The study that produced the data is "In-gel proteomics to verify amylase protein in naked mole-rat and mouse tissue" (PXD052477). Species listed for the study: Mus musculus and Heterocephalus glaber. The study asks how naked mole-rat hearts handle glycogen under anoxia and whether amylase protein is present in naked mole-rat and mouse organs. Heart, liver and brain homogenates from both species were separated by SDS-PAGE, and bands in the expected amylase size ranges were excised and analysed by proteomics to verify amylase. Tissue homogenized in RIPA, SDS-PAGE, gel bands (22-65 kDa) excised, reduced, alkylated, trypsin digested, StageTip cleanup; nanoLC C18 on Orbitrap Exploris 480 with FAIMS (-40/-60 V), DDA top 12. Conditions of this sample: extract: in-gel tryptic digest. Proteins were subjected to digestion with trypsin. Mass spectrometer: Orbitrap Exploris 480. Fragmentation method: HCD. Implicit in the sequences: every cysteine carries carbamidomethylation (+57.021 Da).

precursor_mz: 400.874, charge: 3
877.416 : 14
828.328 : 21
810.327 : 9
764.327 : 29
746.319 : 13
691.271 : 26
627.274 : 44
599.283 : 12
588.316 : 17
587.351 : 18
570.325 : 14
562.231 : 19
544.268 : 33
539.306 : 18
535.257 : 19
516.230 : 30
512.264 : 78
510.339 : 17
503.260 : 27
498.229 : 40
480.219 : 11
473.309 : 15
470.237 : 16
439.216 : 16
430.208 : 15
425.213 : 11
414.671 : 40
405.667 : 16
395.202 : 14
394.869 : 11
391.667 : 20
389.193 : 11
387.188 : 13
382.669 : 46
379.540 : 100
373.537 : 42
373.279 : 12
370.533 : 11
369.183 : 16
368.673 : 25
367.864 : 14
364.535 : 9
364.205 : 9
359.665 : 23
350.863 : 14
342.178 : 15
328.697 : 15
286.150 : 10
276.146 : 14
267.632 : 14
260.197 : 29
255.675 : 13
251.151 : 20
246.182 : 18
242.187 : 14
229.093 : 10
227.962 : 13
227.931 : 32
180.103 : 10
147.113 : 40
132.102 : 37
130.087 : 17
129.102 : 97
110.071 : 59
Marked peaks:
H immonium 110.071
y1 132.102
y2-H2O 242.187
y4(2+) 255.675
y2 260.197
b2 286.150
y3 373.279
precursor-CH4SO(3+) 379.540
precursor-H2O(3+) 394.869
precursor-NH3(3+) 395.202
b6-H2O(2+) 405.667
b6(2+) 414.671
b4-CH4SO 498.229
y4 510.339
b8(2+) 535.257
b4 562.231
b5-CH4SO 627.274
b5 691.271
b6-CH4SO 764.327
b6-H2O 810.327
b6 828.328
b7-CH4SO 877.416
Ranking:
1) ERM(ox)EEHLKL (secure)
Modifications: oxidation on M3; Cleavages seen: 6 of 8; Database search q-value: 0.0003